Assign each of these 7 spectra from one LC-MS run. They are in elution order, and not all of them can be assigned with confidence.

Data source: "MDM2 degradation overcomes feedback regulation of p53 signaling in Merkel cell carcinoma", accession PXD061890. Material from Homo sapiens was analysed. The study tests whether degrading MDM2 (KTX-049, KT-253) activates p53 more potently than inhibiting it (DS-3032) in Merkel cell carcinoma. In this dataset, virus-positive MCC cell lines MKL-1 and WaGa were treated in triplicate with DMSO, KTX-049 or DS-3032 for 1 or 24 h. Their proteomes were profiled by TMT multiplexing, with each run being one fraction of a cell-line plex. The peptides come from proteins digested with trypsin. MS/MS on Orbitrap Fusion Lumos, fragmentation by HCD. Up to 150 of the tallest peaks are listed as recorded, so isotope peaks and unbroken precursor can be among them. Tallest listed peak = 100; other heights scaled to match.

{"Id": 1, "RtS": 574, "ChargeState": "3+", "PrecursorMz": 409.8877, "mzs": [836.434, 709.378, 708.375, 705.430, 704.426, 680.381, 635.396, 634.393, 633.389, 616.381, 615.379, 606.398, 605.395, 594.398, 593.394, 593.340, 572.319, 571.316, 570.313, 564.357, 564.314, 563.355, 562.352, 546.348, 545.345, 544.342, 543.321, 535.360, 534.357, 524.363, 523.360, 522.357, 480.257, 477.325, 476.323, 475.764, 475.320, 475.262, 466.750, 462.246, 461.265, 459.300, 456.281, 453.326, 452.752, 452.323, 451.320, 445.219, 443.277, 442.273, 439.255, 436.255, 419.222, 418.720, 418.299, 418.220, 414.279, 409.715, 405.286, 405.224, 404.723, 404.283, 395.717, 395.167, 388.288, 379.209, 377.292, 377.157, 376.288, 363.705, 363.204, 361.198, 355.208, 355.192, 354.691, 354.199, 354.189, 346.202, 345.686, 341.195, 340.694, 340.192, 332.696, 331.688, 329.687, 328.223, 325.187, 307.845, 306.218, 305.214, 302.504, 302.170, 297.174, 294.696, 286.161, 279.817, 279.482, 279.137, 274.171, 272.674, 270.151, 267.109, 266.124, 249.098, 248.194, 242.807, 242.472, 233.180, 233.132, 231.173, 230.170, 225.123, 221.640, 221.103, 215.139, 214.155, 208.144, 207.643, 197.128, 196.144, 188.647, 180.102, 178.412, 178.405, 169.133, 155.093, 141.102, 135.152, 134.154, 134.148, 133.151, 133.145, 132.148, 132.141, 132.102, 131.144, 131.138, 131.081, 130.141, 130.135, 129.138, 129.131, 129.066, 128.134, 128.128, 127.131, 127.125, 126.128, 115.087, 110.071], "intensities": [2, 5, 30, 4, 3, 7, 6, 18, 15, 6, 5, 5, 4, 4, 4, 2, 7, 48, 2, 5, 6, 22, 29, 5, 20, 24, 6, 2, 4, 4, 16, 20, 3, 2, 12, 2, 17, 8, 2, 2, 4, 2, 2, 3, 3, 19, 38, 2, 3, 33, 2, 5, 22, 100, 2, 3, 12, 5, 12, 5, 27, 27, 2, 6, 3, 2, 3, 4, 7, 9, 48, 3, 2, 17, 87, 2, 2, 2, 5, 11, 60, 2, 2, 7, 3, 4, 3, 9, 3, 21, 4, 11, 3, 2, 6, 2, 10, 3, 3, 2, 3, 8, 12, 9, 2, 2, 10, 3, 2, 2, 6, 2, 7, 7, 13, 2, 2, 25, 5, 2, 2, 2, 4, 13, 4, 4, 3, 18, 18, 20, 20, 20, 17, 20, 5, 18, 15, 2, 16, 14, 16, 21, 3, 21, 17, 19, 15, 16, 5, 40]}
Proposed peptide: (+304.21)-HEHQLM(+15.99)L - 0.80 / other - 0.20
Neutral mass: 1226.641 Da
Peaks accounted for:
279.137: y2 +M(+15.99)L
442.273: b1 +(+304.21)-H
221.640: b1++
571.316: b2 +E
286.161: b2++
708.375: b3 +H
354.691: b3++
836.434: b4 +Q
418.720: b4++
475.262: b5++ +L
215.139: y2-CH4SO
328.223: y3-CH4SO
456.281: y4-CH4SO
593.340: y5-CH4SO
345.686: b3-H2O++
466.750: b5-NH3++
414.279: a1
543.321: a2
680.381: a3
377.157: int. EHQ-H2O
379.209: int. HQL
395.167: int. EHQ
110.071: imm. H
305.214: whole tag
126.128: reporter
127.125: reporter
127.131: reporter
128.128: reporter
128.134: reporter
129.131: reporter
129.138: reporter
130.135: reporter
130.141: reporter
131.138: reporter
131.144: reporter
132.141: reporter
132.148: reporter
133.145: reporter
133.151: reporter
134.148: reporter
134.154: reporter
135.152: reporter
306.218: whole tag isotope
355.192: b3++ isotope
419.222: b4++ isotope
443.277: b1 isotope
475.764: b5++ isotope
572.319: b2 isotope
709.378: b3 isotope

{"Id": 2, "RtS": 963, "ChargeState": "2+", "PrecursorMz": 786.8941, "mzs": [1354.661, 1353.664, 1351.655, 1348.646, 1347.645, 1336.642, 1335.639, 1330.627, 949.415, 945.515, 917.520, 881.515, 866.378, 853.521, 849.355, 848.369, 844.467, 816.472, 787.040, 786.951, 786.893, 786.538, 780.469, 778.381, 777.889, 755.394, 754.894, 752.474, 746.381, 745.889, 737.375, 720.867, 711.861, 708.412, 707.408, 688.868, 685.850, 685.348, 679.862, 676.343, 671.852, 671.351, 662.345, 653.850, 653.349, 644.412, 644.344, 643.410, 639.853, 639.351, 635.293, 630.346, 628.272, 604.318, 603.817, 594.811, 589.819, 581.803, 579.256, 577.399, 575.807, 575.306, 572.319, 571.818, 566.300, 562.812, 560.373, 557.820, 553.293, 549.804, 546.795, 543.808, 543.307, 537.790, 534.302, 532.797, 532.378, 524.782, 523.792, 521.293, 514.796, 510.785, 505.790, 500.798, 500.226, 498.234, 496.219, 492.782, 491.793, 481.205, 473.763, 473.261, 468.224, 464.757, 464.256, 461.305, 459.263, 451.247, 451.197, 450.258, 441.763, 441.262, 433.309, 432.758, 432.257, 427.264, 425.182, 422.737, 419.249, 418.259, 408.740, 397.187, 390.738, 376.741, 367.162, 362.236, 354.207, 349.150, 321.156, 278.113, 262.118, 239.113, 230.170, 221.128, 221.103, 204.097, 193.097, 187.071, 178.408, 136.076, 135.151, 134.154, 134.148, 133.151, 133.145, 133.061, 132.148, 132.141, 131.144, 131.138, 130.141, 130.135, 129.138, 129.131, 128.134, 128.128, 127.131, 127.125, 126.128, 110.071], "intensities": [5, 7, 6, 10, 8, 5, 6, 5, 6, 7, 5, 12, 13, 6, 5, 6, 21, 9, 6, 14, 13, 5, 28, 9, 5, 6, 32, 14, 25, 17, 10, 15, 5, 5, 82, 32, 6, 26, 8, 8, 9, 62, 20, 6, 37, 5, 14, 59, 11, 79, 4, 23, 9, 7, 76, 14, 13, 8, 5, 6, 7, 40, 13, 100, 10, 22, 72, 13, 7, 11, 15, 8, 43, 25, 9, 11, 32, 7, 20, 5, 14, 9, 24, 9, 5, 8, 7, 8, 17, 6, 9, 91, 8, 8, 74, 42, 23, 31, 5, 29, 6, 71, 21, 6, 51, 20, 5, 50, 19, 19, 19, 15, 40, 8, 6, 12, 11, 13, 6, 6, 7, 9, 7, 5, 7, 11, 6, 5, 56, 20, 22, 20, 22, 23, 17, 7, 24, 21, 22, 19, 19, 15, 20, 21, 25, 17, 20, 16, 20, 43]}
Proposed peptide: (+304.21)-GVVM(+15.99)HTFGGYAN - 0.99
Formula: C64[13C]7H106N16[15N]2O20S | Cleavages seen: 11 of 11 | Protein match: WD repeat-containing protein 82 (WDR82, Q6UXN9) | Neutral mass: 1571.774 Da
Peaks accounted for:
204.097: y2 +AN
367.162: y3 +Y
481.205: y5 +GG
628.272: y6 +F
866.378: y8 +HT
362.236: b1 +(+304.21)-G
461.305: b2 +V
560.373: b3 +V
707.408: b4 +M(+15.99)
844.467: b5 +H
945.515: b6 +T
473.261: b6++
546.795: b7++ +F
575.306: b8++ +G
603.817: b9++ +G
685.348: b10++ +Y
720.867: b11++ +A
187.071: y2-NH3
349.150: y3-H2O
848.369: y8-H2O
849.355: y8-NH3
425.182: y8-NH3++
949.415: y9-CH4SO
643.410: b4-CH4SO
780.469: b5-CH4SO
881.515: b6-CH4SO
464.256: b6-H2O++
537.790: b7-H2O++
566.300: b8-H2O++
594.811: b9-H2O++
676.343: b10-H2O++
711.861: b11-H2O++
433.309: a2
532.378: a3
816.472: a5
917.520: a6
754.894: p-CH4SO++
777.889: p-H2O++
778.381: p-NH3++
786.893: p++
262.118: int. FGG
278.113: int. GGY
110.071: imm. H
136.076: imm. Y
126.128: reporter
127.125: reporter
127.131: reporter
128.128: reporter
128.134: reporter
129.131: reporter
129.138: reporter
130.135: reporter
130.141: reporter
131.138: reporter
131.144: reporter
132.141: reporter
132.148: reporter
133.145: reporter
133.151: reporter
134.148: reporter
134.154: reporter
135.151: reporter
464.757: b6-H2O++ isotope
473.763: b6++ isotope
575.807: b8++ isotope
604.318: b9++ isotope
644.412: b4-CH4SO isotope
685.850: b10++ isotope
708.412: b4 isotope
755.394: p-CH4SO++ isotope

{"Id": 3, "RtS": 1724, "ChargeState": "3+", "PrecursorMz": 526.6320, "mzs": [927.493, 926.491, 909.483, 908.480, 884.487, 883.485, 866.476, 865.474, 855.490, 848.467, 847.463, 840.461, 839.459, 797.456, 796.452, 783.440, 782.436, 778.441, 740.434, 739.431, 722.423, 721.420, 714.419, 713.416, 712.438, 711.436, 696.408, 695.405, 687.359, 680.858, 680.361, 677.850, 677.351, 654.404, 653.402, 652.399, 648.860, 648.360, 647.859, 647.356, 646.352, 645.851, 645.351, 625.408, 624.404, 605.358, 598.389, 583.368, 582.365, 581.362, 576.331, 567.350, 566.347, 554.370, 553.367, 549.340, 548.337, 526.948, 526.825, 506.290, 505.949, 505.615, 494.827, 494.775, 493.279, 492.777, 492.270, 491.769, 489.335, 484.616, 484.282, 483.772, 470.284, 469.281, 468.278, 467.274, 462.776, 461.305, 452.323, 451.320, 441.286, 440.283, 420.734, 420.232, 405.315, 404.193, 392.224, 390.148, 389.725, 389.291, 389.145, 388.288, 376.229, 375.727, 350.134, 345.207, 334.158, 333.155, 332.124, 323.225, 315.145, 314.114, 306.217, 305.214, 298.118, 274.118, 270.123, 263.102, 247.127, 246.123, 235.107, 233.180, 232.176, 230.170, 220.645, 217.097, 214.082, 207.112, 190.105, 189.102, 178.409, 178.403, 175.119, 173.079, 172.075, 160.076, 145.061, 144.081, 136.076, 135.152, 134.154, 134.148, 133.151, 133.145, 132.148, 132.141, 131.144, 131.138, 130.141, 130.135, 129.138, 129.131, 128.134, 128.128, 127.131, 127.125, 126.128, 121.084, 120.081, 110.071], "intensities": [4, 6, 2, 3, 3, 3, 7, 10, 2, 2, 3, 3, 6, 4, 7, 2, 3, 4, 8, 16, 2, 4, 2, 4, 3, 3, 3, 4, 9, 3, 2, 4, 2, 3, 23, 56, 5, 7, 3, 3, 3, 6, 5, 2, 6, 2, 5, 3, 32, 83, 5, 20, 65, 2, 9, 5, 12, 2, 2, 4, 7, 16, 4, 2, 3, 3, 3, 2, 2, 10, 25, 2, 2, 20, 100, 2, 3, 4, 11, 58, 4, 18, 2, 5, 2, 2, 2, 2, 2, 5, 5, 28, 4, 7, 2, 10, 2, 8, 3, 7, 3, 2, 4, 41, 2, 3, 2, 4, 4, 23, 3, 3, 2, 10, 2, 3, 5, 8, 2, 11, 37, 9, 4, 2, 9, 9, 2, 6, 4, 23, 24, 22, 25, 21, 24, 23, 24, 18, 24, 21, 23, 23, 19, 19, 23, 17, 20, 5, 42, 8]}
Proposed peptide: (+304.21)-YLASGS(-18.01)FDK(+304.21) - 0.90
Formula: C61[13C]14H114N12[15N]4O20 | Cleavages seen: 8 of 8 | Neutral mass: 1576.874 Da
Peaks accounted for:
451.320: y1 +K(+304.21)
566.347: y2 +D
713.416: y3 +F
782.436: y4 +S(-18.01)
839.459: y5 +G
420.232: y5++
926.491: y6 +S
468.278: b1 +(+304.21)-Y
581.362: b2 +L
652.399: b3 +A
739.431: b4 +S
796.452: b5 +G
865.474: b6 +S(-18.01)
548.337: y2-H2O
695.405: y3-H2O
908.480: y6-H2O
721.420: b4-H2O
778.441: b5-H2O
847.463: b6-H2O
440.283: a1
553.367: a2
624.404: a3
711.436: a4
145.061: int. SG
189.102: int. S(-18.01)F-CO
214.082: int. SGS(-18.01)
217.097: int. S(-18.01)F
235.107: int. FD-CO
263.102: int. FD
274.118: int. GS(-18.01)F
314.114: int. S(-18.01)FD-H2O
332.124: int. S(-18.01)FD
389.145: int. GS(-18.01)FD
120.081: imm. F
136.076: imm. Y
305.214: whole tag
126.128: reporter
127.125: reporter
127.131: reporter
128.128: reporter
128.134: reporter
129.131: reporter
129.138: reporter
130.135: reporter
130.141: reporter
131.138: reporter
131.144: reporter
132.141: reporter
132.148: reporter
133.145: reporter
133.151: reporter
134.148: reporter
134.154: reporter
135.152: reporter
121.084: imm. F isotope
190.105: int. S(-18.01)F-CO isotope
306.217: whole tag isotope
390.148: int. GS(-18.01)FD isotope
420.734: y5++ isotope
441.286: a1 isotope
452.323: y1 isotope
469.281: b1 isotope
470.284: b1 2nd isotope
549.340: y2-H2O isotope
554.370: a2 isotope
567.350: y2 isotope
582.365: b2 isotope
583.368: b2 2nd isotope
625.408: a3 isotope
653.402: b3 isotope
654.404: b3 2nd isotope
696.408: y3-H2O isotope
712.438: a4 isotope
714.419: y3 isotope
722.423: b4-H2O isotope
740.434: b4 isotope
783.440: y4 isotope
797.456: b5 isotope
840.461: y5 isotope
848.467: b6-H2O isotope
866.476: b6 isotope
909.483: y6-H2O isotope
927.493: y6 isotope

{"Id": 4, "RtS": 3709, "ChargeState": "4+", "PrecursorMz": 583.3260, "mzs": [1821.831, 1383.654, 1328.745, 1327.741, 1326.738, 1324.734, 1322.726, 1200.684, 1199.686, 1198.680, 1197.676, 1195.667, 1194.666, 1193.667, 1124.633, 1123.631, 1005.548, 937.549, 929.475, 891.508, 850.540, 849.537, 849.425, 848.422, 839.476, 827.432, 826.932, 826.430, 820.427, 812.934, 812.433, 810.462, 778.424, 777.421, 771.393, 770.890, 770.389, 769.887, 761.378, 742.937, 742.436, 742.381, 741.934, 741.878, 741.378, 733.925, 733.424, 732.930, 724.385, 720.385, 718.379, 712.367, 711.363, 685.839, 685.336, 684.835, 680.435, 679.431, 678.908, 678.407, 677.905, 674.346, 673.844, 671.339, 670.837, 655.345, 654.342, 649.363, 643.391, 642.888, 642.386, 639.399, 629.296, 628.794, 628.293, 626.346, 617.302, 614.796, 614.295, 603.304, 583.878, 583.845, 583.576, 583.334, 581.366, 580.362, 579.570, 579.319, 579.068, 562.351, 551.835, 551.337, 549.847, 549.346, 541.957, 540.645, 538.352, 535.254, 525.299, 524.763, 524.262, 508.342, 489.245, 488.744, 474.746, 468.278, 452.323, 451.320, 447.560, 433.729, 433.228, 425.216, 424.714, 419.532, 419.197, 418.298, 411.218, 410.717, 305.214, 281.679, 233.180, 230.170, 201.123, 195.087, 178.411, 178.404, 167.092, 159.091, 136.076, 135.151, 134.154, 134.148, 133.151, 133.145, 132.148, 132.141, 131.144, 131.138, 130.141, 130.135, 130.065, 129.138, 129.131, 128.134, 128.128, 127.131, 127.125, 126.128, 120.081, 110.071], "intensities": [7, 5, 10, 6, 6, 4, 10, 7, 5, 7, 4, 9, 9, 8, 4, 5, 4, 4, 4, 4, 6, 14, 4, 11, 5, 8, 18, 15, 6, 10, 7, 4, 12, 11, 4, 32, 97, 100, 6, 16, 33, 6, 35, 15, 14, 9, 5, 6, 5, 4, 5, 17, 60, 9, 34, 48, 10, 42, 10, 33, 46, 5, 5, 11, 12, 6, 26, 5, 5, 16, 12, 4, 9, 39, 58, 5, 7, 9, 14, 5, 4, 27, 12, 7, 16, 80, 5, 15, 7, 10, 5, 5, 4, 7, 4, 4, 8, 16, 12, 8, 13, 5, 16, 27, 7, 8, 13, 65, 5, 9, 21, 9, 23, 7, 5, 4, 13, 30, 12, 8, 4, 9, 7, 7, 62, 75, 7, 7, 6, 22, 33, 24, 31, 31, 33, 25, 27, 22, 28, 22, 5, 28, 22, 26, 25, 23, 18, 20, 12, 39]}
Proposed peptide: none found
Neutral mass: 2329.275 Da

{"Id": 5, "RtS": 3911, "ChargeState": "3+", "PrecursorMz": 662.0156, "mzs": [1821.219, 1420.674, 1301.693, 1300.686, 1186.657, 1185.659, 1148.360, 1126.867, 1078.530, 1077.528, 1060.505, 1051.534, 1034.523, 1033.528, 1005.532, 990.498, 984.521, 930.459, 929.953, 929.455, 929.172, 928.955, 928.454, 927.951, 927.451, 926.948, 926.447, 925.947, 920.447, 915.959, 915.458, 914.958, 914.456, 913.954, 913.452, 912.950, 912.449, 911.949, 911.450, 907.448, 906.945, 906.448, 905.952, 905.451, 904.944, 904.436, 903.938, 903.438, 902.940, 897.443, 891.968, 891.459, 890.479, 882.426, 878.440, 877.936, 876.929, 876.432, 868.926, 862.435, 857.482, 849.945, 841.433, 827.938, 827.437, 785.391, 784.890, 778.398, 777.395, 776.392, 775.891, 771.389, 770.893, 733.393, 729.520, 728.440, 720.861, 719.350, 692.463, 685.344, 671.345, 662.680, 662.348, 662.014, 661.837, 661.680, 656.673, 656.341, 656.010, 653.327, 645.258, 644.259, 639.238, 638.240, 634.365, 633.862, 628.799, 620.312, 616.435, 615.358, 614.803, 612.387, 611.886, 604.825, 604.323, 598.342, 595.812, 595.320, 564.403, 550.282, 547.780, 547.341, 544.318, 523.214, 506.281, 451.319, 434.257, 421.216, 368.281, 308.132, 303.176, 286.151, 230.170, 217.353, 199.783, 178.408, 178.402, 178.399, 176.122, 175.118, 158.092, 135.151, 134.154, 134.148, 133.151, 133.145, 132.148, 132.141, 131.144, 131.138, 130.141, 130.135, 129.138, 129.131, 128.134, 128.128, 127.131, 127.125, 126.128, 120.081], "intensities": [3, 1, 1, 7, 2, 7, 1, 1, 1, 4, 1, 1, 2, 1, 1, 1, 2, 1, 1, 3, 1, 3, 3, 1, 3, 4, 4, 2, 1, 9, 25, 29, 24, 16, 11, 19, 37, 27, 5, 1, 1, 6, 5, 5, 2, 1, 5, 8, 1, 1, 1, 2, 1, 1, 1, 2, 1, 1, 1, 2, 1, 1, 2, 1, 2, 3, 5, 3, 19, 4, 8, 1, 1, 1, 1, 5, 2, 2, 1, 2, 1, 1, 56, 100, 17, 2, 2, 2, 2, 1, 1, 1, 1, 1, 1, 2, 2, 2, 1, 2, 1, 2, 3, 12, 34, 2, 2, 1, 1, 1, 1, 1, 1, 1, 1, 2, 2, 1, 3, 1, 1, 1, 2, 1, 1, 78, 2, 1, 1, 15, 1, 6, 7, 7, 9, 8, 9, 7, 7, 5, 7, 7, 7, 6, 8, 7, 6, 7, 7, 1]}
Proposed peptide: (+304.21)-ELDDISQEIAQLQR + a sodium ion in place of a proton (+21.982 Da) (site open) - 0.90
Protein match: Epidermal growth factor receptor substrate 15-like 1 (EPS15L1, Q9UBC2) | Neutral mass: 1983.025 Da
Peaks accounted for:
175.118: y1 +R
303.176: y2 +Q
544.318: y4 +QL
615.358: y5 +A
728.440: y6 +I
857.482: y7 +E
1185.659: y10 +ISQ
1300.686: y11 +D
719.350: y12++ +D(+21.98)
775.891: y13++ +L
434.257: b1 +(+304.21)-E
547.341: b2 +L
158.092: y1-NH3
286.151: y2-NH3
1420.674: y12-NH3
656.010: p-H2O+++
662.014: p+++
126.128: reporter
127.125: reporter
127.131: reporter
128.128: reporter
128.134: reporter
129.131: reporter
129.138: reporter
130.135: reporter
130.141: reporter
131.138: reporter
131.144: reporter
132.141: reporter
132.148: reporter
133.145: reporter
133.151: reporter
134.148: reporter
134.154: reporter
135.151: reporter
176.122: y1 isotope
656.341: p-H2O+++ isotope
656.673: p-H2O+++ 2nd isotope
662.348: p+++ isotope
662.680: p+++ 2nd isotope
776.392: y13++ isotope
1186.657: y10 isotope
1301.693: y11 isotope

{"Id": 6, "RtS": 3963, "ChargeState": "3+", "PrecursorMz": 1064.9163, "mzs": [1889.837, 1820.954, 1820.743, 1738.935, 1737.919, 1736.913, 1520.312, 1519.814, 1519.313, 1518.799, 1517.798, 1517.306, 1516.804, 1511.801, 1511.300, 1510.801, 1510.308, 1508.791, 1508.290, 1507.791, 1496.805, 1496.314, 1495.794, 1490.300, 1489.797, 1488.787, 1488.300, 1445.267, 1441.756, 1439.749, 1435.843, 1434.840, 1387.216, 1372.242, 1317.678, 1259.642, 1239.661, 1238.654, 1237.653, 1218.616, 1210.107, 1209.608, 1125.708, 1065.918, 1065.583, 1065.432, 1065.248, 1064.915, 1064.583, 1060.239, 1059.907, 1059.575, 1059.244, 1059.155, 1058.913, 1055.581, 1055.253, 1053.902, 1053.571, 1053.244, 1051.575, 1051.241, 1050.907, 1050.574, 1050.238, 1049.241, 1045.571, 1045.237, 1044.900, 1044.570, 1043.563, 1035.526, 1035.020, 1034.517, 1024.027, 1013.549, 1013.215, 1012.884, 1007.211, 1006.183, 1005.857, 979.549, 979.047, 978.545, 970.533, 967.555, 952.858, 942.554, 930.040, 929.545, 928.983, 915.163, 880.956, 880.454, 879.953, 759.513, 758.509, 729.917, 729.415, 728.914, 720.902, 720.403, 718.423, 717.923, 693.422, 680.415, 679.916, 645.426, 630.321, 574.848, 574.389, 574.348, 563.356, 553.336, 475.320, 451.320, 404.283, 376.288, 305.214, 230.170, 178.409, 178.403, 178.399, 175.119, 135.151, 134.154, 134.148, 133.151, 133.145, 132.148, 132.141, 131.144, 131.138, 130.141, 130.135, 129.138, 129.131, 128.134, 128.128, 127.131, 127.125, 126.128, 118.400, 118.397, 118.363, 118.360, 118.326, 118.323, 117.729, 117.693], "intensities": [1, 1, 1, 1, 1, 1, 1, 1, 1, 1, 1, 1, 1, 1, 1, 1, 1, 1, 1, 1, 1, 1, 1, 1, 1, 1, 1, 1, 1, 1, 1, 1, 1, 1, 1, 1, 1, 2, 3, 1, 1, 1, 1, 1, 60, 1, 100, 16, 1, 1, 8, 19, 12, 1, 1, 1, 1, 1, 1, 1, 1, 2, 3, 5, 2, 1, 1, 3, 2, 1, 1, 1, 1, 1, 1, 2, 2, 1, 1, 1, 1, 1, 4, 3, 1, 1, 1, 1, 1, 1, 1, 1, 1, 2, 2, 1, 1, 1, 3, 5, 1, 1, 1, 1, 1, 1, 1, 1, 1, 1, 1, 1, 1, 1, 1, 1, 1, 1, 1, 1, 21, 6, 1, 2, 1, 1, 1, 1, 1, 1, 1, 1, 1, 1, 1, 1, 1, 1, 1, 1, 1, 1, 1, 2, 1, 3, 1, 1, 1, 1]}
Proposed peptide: (+304.21)-VAVAIPNRPPDAVLTDTTSLNQAALYR + a sodium ion in place of a proton (+21.982 Da) (site open) - 0.40 / other - 0.60
Neutral mass: 3191.727 Da
Peaks accounted for:
175.119: y1 +R
1237.653: y11
879.953: y16++
1034.517: y19++ +PPD
404.283: b1 +(+304.21)-V
475.320: b2 +A
574.389: b3 +V
645.426: b4 +A
758.509: b5 +I
1125.708: b8 +PNR
563.356: b8++
1434.840: b11 +PPD
717.923: b11++
978.545: b16++
1209.608: y22-NH3++
376.288: a1
1058.913: p-H2O+++
1059.244: p-NH3+++
1064.915: p+++
305.214: whole tag
126.128: reporter
127.125: reporter
127.131: reporter
128.128: reporter
128.134: reporter
129.131: reporter
129.138: reporter
130.135: reporter
130.141: reporter
131.138: reporter
131.144: reporter
132.141: reporter
132.148: reporter
133.145: reporter
133.151: reporter
134.148: reporter
134.154: reporter
135.151: reporter
718.423: b11++ isotope
759.513: b5 isotope
880.454: y16++ isotope
880.956: y16++ 2nd isotope
979.047: b16++ isotope
979.549: b16++ 2nd isotope
1059.575: p-NH3+++ isotope
1059.907: p-NH3+++ 2nd isotope
1060.239: p-NH3+++ 3rd isotope
1210.107: y22-NH3++ isotope
1238.654: y11 isotope
1239.661: y11 2nd isotope
1435.843: b11 isotope

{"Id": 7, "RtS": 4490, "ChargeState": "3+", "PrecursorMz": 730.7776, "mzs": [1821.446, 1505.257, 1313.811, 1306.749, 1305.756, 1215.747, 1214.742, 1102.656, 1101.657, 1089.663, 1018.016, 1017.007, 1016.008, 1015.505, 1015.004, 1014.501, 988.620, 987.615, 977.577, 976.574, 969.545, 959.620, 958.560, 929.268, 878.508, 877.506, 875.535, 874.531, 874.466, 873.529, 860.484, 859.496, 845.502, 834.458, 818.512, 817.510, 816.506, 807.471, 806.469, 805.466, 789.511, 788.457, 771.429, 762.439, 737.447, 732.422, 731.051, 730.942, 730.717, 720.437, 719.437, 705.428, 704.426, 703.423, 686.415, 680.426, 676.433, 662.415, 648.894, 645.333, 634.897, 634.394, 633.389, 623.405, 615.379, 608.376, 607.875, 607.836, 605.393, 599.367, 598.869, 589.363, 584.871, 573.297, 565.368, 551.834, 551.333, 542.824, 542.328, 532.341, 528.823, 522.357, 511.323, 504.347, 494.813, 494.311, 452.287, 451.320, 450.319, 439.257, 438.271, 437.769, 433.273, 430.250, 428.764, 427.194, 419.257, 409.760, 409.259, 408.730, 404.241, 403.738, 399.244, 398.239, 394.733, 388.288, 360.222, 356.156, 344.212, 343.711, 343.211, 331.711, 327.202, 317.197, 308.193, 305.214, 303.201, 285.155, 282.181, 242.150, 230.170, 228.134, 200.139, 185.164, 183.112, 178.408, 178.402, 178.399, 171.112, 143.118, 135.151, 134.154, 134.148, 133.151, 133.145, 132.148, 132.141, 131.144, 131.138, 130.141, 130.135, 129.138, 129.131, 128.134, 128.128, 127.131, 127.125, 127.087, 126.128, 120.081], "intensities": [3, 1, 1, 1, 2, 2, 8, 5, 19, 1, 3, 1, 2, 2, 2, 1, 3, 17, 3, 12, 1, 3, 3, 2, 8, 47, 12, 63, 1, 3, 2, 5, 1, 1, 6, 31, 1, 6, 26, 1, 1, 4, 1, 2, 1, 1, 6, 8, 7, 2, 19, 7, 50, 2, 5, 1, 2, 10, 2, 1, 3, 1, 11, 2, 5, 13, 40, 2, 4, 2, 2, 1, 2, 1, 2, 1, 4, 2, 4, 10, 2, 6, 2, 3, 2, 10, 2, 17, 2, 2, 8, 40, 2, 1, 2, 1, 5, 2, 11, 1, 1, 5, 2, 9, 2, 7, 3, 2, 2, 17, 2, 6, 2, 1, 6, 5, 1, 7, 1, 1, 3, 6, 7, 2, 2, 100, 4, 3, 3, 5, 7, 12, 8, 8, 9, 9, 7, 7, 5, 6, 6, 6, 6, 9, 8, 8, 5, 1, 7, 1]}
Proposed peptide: no reliable match
Neutral mass: 2189.311 Da